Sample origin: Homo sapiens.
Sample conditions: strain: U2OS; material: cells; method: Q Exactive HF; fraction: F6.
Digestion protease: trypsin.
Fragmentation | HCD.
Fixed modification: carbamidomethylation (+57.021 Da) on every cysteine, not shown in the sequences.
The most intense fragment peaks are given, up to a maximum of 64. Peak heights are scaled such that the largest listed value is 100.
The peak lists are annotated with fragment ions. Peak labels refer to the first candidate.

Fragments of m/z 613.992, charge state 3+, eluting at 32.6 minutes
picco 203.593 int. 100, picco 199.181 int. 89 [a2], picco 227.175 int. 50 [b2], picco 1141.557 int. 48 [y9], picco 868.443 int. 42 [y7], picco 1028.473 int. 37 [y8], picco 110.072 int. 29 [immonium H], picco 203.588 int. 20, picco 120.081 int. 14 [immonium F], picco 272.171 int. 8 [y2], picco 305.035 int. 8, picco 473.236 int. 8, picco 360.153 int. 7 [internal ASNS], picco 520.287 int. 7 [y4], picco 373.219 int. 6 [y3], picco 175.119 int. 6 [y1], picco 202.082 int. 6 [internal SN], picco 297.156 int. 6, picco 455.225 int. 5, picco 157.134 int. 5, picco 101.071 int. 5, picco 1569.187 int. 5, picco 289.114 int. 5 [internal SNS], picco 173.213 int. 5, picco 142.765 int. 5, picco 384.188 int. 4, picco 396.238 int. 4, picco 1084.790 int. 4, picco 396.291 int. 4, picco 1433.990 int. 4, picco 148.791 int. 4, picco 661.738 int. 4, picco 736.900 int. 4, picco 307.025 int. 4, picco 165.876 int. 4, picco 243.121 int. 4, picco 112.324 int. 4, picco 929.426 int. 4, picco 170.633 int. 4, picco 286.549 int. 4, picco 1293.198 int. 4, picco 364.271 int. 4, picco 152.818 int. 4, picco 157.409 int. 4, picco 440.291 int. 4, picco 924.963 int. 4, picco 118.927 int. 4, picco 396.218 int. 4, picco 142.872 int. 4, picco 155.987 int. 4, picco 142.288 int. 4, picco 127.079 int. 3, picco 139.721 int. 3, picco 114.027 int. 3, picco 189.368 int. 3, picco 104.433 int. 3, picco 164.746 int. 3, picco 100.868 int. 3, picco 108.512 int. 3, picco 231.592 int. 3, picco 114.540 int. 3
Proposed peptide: ILASNSIICPNHFTPR
P(correct): 0.99
PTMs: only the fixed ones
Matched intensity: 53%
Bonds covered: 8 of 15
Organism: Homo sapiens
Observed mass: 1838.954 Da
Order not fixed by the main ion series: A3-I7, P10-H12